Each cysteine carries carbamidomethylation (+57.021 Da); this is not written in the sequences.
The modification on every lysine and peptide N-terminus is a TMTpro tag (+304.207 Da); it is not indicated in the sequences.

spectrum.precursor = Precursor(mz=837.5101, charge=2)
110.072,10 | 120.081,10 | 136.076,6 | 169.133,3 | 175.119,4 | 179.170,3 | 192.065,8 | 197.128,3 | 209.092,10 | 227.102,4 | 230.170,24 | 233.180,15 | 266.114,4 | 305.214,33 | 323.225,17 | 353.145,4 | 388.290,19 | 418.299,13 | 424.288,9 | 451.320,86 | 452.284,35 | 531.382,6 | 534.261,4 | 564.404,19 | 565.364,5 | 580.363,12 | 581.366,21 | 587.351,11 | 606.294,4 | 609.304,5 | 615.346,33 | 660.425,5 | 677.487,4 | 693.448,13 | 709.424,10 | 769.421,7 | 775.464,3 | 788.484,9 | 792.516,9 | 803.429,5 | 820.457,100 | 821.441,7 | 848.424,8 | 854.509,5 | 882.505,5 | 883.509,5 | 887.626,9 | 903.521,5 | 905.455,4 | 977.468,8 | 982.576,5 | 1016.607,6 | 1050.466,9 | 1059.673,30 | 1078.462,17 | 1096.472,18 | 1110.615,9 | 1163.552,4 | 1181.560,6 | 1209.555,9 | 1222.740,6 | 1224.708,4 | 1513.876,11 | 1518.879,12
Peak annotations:
* 451.320 = y1 +K
* 564.404 = y2 +I
* 693.448 = y3 +E
* 792.516 = y4 +V
* 1059.673 = y7 +PGI
* 1222.740 = y8 +Y
* 452.284 = b1 +F
* 615.346 = b2 +Y
* 769.421 = b4 +PG
* 882.505 = b5 +I
* 1110.615 = b7 +VE
* 424.288 = a1
* 587.351 = a2
* 854.509 = a5
* 120.081 = imm F
* 136.076 = imm Y
* 305.214 = intact tag
* 883.509 = b5 M+1
Interpretation: FYPGIVEIK
Match probability: 99%
Elemental formula: C69[13C]14H130N12[15N]4O19 | Calculated monoisotopic mass: 1673.0049 Da | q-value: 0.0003 | Species: Python bivittatus | Order taken from the database: P3-G4

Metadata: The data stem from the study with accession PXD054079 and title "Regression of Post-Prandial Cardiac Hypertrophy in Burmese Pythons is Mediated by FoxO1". The sample analysed here came from Python bivittatus. Sample conditions: material: heart ventricle tissue; mixed: pooled feeding timepoints (TMT multiplex). Enzymatic digestion was performed using trypsin. These spectra were measured on Q Exactive HF-X. Charge deconvolution was applied to those fragments whose charge was readable.